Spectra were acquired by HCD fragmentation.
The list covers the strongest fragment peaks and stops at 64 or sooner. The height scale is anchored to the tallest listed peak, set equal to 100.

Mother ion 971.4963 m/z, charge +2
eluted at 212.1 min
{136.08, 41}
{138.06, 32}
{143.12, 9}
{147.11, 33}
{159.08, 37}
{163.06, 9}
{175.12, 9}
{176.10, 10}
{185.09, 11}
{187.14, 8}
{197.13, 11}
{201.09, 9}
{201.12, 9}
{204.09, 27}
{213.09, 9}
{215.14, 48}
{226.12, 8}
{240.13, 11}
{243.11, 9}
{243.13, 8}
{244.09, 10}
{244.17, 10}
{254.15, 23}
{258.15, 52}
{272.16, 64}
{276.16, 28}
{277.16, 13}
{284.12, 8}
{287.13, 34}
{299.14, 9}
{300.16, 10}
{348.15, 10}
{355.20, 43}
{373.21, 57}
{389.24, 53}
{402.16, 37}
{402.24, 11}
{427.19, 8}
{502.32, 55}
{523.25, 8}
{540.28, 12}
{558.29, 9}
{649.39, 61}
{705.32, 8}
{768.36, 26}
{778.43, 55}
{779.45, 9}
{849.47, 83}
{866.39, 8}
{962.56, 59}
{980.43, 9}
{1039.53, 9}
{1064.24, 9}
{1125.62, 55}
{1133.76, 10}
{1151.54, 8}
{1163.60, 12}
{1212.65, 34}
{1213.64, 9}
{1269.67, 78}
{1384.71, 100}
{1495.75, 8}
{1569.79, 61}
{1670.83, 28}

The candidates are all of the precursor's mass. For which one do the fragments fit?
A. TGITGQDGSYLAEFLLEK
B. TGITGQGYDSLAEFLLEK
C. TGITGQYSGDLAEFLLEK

TGITGQDGSYLAEFLLEK, candidate A. The b and y ion matches total 19 for A, 16 for B and 16 for C.

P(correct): 0.99
Peaks accounted for: 136.08: Imm-Y; 147.11: y1; 159.08: b2; 187.14: int IT-CO; 197.13: int IT-H2O; 201.09: int AE; 215.14: int IT; 243.13: int LE; 244.09: int QD; 244.17: a3; 254.15: b3-H2O; 258.15: y2-H2O; 272.16: b3; 276.16: y2; 277.16: int YL; 287.13: int TGQ; 348.15: int AEF; 355.20: b4-H2O; 373.21: b4; 389.24: y3; 402.16: int TGQD; 502.32: y4; 540.28: b6-H2O; 558.29: b6; 649.39: y5; 778.43: y6; 849.47: y7; 962.56: y8; 980.43: b10; 1125.62: y9; 1212.65: y10; 1269.67: y11; 1384.71: y12; 1569.79: y14; 1670.83: y15